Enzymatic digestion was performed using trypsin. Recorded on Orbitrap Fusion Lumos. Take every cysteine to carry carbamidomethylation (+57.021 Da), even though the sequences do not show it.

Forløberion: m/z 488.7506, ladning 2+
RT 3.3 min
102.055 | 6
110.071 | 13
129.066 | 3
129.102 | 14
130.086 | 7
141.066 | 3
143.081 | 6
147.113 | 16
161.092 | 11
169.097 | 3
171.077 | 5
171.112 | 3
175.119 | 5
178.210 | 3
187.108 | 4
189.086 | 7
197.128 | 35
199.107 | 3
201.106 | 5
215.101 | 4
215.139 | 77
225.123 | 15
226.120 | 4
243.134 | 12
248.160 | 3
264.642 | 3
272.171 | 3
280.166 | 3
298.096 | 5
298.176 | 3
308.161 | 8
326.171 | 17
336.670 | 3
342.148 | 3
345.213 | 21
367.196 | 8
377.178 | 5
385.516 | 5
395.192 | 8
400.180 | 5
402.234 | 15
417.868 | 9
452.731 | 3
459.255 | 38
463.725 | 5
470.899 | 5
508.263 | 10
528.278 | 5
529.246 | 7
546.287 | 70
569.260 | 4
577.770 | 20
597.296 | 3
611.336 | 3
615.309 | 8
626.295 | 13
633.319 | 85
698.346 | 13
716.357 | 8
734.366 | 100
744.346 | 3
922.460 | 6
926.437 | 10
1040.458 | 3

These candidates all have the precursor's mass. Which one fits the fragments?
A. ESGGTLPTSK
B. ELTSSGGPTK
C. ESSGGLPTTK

Choice B (ELTSSGGPTK).

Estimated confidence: 99%
Assigned peaks: a1 (102.06); y1-H2O (129.10); y1-NH3 (130.09); y1 (147.11); internal TS-CO (161.09); internal TS-H2O (171.08); internal PT-CO (171.11); internal TS (189.09); internal PT (199.11); a2 (215.14); b2-H2O (225.12); b2 (243.13); y2 (248.16); y6-H2O²⁺ (264.64); y7-H2O²⁺ (308.16); b3-H2O (326.17); y3 (345.21); y4 (402.23); y5 (459.26); y6-H2O (528.28); y6 (546.29); y7-H2O (615.31); y7 (633.32); y8-H2O (716.36); y8 (734.37)